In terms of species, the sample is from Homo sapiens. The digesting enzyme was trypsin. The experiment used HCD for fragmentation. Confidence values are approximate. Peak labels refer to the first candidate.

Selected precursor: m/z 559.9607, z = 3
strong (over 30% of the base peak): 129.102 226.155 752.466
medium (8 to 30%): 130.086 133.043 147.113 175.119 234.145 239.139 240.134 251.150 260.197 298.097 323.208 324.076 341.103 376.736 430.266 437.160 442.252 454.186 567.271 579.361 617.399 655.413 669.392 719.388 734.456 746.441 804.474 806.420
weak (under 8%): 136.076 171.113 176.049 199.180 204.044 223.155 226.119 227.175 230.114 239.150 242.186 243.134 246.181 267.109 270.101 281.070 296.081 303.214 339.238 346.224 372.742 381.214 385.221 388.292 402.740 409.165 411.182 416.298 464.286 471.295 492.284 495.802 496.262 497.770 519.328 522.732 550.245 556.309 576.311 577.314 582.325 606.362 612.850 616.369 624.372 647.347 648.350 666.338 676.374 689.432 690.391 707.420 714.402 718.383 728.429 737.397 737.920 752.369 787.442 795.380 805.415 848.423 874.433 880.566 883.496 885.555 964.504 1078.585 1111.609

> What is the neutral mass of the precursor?
Mass (neutral) 1676.860 Da, computed as (m/z − 1.00728) × 3.

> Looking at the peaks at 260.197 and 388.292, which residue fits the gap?
Taking the difference yields 128.095, in agreement with lysine (K), residue mass 128.095.

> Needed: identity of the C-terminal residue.
K (lysine).

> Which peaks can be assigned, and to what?
y1 = 147.113, y2 = 260.197, y3 = 388.292, y5 = 617.399, y6 = 746.441, y7 = 883.496, y7^2 = 442.252, y9 = 1111.609, y9^2 = 556.309, y10^2 = 612.850, y11^2 = 669.392, y12^2 = 737.920, y12^3 = 492.284, b1 = 204.044, b2 = 341.103, b3 = 454.186, b4 = 567.271, b5 = 666.338, b6 = 795.380, y1-H2O = 129.102, y1-NH3 = 130.086, y2-H2O = 242.186, y6-H2O = 728.429, y8-H2O^2 = 497.770, a1 = 176.049, internal TQKL = 471.295, C(cam) immonium = 133.043

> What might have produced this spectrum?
{"[+43.0058]-C[+57.0215]HLLVEHETQKLK": "99%"}